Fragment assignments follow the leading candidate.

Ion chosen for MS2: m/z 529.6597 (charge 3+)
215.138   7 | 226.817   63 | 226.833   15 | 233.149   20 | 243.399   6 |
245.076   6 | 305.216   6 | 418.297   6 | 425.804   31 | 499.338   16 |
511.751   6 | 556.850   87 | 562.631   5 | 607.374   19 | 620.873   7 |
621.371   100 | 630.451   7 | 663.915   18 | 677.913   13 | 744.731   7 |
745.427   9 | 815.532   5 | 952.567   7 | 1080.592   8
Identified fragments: 215.138: y2-H2O | 233.149: y2 | 245.076: internal DE | 305.216: whole tag | 418.297: b1 | 425.804: b2^2 | 499.338: b3^2 | 556.850: b4^2 | 621.371: b5^2 | 677.913: b6^2
Match: [+304.2071]-LK[+304.2071]FDELTL
Assignment confidence: 90%
Lower-ranked matches: [+304.2071]-LK[+304.2071]FDELTI, 5%
Modified residues: a TMTpro tag on the N-terminus and a TMTpro tag on K2
Formula: C62[13C]14H125N11[15N]4O20
Calculated mass: 1585.9576 Da
Precursor error: -0.2 ppm
Bonds covered: 6 of 7
From protein: HAS ABC exporter outer membrane component (has, Q6MKZ8)
Position in protein: 397-404
Observed mass: 1585.957 Da

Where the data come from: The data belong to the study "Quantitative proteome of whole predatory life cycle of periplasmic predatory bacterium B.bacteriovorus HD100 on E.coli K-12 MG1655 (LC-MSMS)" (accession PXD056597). Sample from Bdellovibrio bacteriovorus HD100. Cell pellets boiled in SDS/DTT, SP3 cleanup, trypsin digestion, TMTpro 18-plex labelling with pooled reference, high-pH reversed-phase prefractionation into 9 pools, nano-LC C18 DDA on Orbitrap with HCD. Conditions of this sample: strain: HD100 and K-12 MG1655; material: cell pellet; genotype: wild type; medium: Ca/HEPES buffer. Protease for the digest: trypsin. Acquisition was done on Orbitrap Fusion Lumos.